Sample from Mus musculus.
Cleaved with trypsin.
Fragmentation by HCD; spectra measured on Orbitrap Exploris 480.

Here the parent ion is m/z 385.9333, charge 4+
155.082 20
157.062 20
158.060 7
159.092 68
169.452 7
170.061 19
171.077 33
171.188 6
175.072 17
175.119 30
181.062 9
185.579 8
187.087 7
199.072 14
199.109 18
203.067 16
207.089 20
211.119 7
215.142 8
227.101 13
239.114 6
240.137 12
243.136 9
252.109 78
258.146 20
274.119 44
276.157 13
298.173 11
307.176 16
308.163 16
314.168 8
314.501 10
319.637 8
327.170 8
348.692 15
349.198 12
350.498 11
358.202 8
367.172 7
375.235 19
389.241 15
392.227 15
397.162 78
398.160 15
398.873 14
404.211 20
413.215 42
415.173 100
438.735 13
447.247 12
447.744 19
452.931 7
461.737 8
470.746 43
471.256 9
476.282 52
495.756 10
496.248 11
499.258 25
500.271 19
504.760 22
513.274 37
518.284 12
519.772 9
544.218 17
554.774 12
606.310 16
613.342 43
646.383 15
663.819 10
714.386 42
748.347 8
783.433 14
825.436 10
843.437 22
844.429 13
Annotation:
b3	415.173
b3-18	397.162
b2	252.109
y4	476.282
y8^2	470.746
y5	613.342
y6	714.386
y7-18^2	413.215
y1	175.119
y9^2	499.258
y7	843.437
internal-GP	155.082
y3	375.235
internal-PE-28	199.109
b4	544.218
y5^2	307.176
y6-18^2	348.692
internal-PE	227.101
y10-18^2	554.774
y5-18^2	298.173
y8-18^2	461.737
y8^3	314.168
internal-TH-28	211.119
internal-TH	239.114
Proposed sequence: HNYEGPETHTSLR
Match confidence: 99%
Alternative assignments: -
Modified residues: none
Formula: C65H97N21O23
Explained intensity: 48%
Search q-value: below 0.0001
Stretches of unproven order: H1-N2, S11-L12